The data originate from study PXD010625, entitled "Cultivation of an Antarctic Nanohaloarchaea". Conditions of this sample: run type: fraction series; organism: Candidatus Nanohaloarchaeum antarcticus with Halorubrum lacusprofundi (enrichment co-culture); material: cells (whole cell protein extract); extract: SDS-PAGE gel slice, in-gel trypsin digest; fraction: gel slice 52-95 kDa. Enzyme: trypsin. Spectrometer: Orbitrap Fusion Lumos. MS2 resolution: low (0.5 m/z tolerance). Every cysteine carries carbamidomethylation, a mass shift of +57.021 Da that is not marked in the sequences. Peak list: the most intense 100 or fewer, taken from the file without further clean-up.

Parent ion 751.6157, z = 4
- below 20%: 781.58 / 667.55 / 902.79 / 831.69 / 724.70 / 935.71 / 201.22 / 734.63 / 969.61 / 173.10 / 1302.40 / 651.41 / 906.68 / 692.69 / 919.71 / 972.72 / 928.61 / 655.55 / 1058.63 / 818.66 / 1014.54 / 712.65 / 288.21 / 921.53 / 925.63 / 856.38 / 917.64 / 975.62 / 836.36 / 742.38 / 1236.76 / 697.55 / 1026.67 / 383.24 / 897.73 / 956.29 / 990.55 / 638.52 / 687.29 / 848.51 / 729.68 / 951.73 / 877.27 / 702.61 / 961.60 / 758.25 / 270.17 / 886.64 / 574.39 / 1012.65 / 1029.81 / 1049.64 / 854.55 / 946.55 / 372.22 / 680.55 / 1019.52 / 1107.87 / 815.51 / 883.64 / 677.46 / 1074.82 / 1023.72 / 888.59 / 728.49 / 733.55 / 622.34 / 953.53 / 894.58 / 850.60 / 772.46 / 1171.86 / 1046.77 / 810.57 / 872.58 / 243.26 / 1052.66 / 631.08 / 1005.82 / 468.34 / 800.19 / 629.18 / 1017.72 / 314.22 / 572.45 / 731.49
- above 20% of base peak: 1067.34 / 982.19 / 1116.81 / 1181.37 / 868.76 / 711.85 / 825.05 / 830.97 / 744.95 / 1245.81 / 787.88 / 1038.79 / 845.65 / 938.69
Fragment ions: a2+ at 173.10, b2+ or b4++ at 201.22, b3+ at 288.21, b4-H2O+ at 383.24, y6+ at 651.41, y11++ at 667.55, y18+++ at 692.69, y19+++ at 711.85, y20+++ at 744.95, y13++ at 781.58, y21+++ at 787.88, y22+++ at 830.97, y14++ at 845.65, y23+++ at 868.76, y15++ at 902.79, b9+ at 928.61, y16++ at 938.69, y17++ at 982.19, y9+ at 1014.54, y18++ at 1038.79, y19++ at 1067.34, y20++ at 1116.81, y21++ at 1181.37, y22++ at 1245.81, y23++ at 1302.40
Possible sequences:
#1 AESLLEEVGLSADQIDRYPHEFSGGQR	confident
Modifications: none
Monoisotopic mass: 3002.4370 Da
Precursor mass error: -1.1 ppm
Cleavages seen: 15 of 26
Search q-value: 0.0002